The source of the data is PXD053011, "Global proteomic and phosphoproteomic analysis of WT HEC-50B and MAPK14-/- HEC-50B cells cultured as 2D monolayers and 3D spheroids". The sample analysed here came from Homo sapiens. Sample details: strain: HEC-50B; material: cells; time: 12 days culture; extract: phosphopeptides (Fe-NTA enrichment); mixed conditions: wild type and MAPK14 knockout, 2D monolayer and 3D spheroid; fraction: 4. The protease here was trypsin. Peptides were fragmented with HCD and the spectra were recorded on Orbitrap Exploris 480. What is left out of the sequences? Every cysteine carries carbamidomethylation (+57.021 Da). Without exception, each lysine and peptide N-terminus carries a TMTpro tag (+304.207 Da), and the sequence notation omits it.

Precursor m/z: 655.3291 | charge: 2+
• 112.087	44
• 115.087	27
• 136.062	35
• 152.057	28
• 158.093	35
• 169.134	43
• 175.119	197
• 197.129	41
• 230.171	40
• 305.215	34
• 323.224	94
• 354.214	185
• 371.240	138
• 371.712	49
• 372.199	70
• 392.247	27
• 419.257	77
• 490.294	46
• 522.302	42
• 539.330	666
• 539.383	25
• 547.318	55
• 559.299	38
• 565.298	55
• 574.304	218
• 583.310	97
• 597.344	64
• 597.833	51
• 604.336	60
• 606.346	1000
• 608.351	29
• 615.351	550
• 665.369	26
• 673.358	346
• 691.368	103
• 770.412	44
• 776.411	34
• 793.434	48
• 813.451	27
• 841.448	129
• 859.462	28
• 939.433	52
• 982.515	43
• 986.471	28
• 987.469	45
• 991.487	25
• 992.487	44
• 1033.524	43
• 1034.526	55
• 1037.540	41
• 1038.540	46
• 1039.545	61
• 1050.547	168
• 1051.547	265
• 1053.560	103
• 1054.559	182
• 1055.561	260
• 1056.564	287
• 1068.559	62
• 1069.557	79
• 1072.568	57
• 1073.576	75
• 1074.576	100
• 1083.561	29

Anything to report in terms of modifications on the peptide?
Yes. On the peptide: phosphorylation on S5.

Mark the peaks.
175.119 y(1) +R, 371.240 y(3) +PV, 539.330 y(5) +PA, 419.257 b(1) +N, 490.294 b(2) +A, 547.318 b(3) +G, 604.336 b(4) +G, 939.433 b(7) +S(+79.97)PA, 158.093 y(1)-17, 354.214 y(3)-17, 522.302 y(5)-17, 608.351 y(6)-98, 665.369 y(7)-98, 793.434 y(9)-98, 673.358 b(5)-98, 770.412 b(6)-98, 841.448 b(7)-98, 606.346 parent-98(2+), 169.134 internal PV-28, 197.129 internal PV, 112.087 R-17 immonium, 305.215 tag ion

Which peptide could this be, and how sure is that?
NAGGS(+79.97)PAPVR
Match confidence: 90%
Lower-ranked matches: none close

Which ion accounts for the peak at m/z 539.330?
That's y(5) at m/z 539.330, in other words the last 5 residues (PAPVR), charge 1+.

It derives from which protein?
MAP7 domain-containing protein 1 (MAP7D1, Q3KQU3), residues 395 to 404.